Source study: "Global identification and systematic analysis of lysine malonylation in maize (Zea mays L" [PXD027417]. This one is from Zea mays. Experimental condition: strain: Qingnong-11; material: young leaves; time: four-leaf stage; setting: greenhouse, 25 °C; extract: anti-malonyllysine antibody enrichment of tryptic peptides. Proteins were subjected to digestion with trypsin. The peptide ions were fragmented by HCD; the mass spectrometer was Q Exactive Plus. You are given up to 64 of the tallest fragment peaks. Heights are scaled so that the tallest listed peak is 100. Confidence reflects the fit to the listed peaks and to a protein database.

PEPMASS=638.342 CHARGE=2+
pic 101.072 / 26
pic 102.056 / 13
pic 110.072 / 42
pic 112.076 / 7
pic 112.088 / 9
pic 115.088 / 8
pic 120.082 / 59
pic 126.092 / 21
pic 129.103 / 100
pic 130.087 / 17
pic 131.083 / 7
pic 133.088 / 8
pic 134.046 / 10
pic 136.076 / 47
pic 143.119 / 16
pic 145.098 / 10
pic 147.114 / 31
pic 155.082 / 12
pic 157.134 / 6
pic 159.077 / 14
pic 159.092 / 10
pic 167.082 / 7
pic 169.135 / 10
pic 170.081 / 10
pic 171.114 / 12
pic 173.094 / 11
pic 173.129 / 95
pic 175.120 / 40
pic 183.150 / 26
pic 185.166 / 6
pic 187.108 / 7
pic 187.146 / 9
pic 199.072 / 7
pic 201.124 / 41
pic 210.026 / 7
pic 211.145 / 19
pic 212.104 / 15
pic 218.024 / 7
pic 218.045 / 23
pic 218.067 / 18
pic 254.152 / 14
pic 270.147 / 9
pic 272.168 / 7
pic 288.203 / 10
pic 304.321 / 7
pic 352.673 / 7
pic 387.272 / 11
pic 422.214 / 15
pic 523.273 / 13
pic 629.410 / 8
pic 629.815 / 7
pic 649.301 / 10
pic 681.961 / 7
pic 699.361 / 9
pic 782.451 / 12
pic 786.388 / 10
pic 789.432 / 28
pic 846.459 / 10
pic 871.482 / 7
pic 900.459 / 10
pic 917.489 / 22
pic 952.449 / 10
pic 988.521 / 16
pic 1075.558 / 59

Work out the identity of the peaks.
immonium Q = 101.072, immonium E = 102.056, immonium R-NH3 = 112.088, a2 = 173.129, y1 = 175.120, b2 = 201.124, b3-H2O = 270.147, y2 = 288.203, y3 = 387.272, y6 = 789.432, y7-NH3 = 900.459, y7 = 917.489, y8 = 988.521, y9 = 1075.558

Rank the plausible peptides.
  TVSAQC[Carbamidomethyl]LEVIR: 99%

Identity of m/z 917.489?
Ion y7 is the peak at m/z 917.489: the last 7 residues (QCLEVIR), charge 1+.

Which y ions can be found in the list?
y1, y2, y3, y6, y7, y8 and y9.